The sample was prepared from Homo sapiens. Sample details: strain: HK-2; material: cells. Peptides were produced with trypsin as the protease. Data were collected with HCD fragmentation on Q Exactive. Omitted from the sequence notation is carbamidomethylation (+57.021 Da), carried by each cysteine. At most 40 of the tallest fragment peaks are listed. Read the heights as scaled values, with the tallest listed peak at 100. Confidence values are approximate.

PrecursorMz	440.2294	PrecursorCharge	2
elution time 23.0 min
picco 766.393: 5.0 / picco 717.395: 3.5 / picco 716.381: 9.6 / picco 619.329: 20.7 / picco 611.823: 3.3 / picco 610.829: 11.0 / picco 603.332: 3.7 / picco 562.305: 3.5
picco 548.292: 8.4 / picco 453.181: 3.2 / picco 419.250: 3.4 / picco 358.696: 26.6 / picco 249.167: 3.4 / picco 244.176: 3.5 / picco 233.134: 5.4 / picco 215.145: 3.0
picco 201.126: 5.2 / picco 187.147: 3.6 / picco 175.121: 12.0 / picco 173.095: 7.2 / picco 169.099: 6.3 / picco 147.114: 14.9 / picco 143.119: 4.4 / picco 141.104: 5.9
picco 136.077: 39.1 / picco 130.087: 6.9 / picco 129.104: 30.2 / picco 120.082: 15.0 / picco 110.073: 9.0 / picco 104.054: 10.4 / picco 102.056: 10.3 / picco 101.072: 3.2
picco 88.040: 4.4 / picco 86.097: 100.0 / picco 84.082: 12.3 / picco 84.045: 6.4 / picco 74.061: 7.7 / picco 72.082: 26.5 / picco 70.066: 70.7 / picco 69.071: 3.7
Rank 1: YPAELMR - secure
Mods: none; Theoretical neutral mass: 878.4320 Da; Precursor mass error: +13.9 ppm; Share of listed intensity explained: 63%; Bond coverage: 5 of 6; From protein: DNA replication licensing factor MCM7 (MCM7, P33993); Taxon: Homo sapiens; Peptide ends: one end was not made by the enzyme
Peak identities:
175.121  y(1)
419.250  y(3)
548.292  y(4)
619.329  y(5)
716.381  y(6)
358.696  y(6)^2
233.134  a(2)
141.104  int. PA-CO
169.099  int. PA
70.066  Imm-P
84.045  Imm-E-H2O
86.097  Imm-L/I
102.056  Imm-E
104.054  Imm-M
136.077  Imm-Y